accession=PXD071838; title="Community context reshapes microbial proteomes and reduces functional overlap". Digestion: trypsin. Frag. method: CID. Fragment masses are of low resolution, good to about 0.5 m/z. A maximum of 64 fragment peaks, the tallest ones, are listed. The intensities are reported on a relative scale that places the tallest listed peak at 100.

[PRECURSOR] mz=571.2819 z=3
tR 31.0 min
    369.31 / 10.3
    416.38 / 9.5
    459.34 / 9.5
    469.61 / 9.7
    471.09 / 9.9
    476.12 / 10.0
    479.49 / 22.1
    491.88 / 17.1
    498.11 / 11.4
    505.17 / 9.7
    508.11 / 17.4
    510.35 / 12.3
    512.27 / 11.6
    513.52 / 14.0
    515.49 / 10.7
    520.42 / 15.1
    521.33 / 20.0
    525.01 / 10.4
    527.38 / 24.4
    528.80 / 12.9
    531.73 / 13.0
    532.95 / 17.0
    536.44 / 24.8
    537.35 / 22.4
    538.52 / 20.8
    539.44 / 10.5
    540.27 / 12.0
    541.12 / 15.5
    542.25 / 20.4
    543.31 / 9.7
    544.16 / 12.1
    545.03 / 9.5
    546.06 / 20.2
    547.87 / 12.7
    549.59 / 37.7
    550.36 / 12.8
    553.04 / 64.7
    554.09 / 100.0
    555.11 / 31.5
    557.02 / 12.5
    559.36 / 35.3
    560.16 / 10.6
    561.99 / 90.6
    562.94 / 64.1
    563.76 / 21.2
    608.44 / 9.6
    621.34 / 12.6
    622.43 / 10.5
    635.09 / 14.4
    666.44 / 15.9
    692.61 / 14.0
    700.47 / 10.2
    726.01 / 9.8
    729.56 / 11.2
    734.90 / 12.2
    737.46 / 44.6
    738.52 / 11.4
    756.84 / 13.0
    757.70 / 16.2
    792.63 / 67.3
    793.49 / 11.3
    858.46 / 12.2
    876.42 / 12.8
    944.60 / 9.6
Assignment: KAEDDSETVAEYVKK (high)
Modifications: none | Mass error: -4.3 ppm | Explained intensity: 19% | Backbone bonds with an ion: 9 of 14 | Taxon: Butyrivibrio fibrisolvens | Precursor neutral mass: 1710.824 Da | Residues the ladder does not order: S6-E7, E11-K15
Peak identities: 469.61 y8++, 559.36 b5+, 560.16 b5+ isotope, 635.09 y11++, 666.44 y5+, 692.61 y12++, 737.46 y6+, 738.52 y6+ isotope, 756.84 y13++, 792.63 y14++, 876.42 b8+